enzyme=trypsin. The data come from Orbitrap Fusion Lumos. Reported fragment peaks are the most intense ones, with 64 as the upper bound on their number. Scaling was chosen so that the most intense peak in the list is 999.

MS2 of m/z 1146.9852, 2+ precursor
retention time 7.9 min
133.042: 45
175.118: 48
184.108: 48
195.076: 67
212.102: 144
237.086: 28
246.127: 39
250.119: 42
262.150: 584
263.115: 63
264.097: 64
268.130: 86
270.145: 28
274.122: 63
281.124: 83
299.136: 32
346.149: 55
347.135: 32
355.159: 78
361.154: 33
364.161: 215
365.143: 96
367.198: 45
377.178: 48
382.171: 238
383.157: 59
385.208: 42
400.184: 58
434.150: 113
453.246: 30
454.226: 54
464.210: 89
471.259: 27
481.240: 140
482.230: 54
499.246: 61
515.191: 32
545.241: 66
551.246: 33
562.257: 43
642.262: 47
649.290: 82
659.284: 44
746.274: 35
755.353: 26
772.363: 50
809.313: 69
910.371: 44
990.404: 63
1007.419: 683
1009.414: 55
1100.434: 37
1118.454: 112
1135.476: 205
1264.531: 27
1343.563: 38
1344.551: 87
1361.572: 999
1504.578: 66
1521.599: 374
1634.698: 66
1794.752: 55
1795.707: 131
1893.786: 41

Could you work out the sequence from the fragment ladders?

The neutral mass calculated from the precursor m/z 1146.9852 and charge 2+ is 2291.956 Da.

y-ion series, C-terminus onward, starting at 19.018 (water plus a proton):
y1 175.118: +156.100 = R
y2 262.150: +87.032 = S
y3 377.178: +115.028 = D
y5 562.257: +185.079 = perhaps A + N, or G + Q (order unknown)
y6 649.290: +87.033 = S
y7 809.313: +160.023 = C(+57.02)
y8 910.371: +101.058 = T
y9 1007.419: +97.048 = P
y10 1135.476: +128.057 = Q
y11 1264.531: +129.055 = E
y12 1361.572: +97.041 = P
y13 1521.599: +160.027 = C(+57.02)
y14 1634.698: +113.099 = L/I
y16 1893.786: +259.088 = perhaps C(+57.02) + V, or M + Q (order unknown)
The whole peptide (MH+) lies 399.18 above the last y ion, matching an unresolved gap

b-ion ladder, read starting at the N-terminus, from a single proton (1.007):
b2 212.102: +211.095 = perhaps N + P (order unknown)
b3 299.136: +87.034 = S
b4 400.184: +101.048 = T
b5 499.246: +99.062 = V
b6 659.284: +160.038 = C(+57.02)
b7 772.363: +113.079 = L/I

Sequence with mass gaps: {211.095}STVC[Carbamidomethyl]LC[Carbamidomethyl]PEQPTC[Carbamidomethyl]S{185.079}DSR. L stands for leucine or isoleucine, which have the same mass.

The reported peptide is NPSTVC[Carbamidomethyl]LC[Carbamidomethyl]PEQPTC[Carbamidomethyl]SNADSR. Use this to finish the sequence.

NP accounts for the 211.095 gap (calc. 211.096).
NA accounts for the 185.079 gap (calc. 185.080).
Peptide mass: 2291.957 Da (calculated).

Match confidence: almost certain
Fragment assignments: imm. C(cam) at 133.042, y1 at 175.118, a2 at 184.108, b2-NH3 at 195.076, b2 at 212.102, internal C[Carbamidomethyl]L-CO at 246.127, y2 at 262.150, internal C[Carbamidomethyl]L at 274.122, b3-H2O at 281.124, b3 at 299.136, internal PEQ at 355.159, internal TVC[Carbamidomethyl] at 361.154, y3 at 377.178, b4-H2O at 382.171, b4-NH3 at 383.157, internal PSTV at 385.208, b4 at 400.184, internal C[Carbamidomethyl]LC[Carbamidomethyl] at 434.150, b5-H2O at 481.240, b5-NH3 at 482.230, b5 at 499.246, internal C[Carbamidomethyl]PEQ at 515.191, y5-NH3 at 545.241, y5 at 562.257, b6-NH3 at 642.262, y6 at 649.290, b6 at 659.284, b7-NH3 at 755.353, b7 at 772.363, y7 at 809.313, y8 at 910.371, y9-NH3 at 990.404, y9 at 1007.419, y10-NH3 at 1118.454, y10 at 1135.476, y11 at 1264.531, y12-H2O at 1343.563, y12-NH3 at 1344.551, y12 at 1361.572, y13-NH3 at 1504.578, y13 at 1521.599, y14 at 1634.698, y16 at 1893.786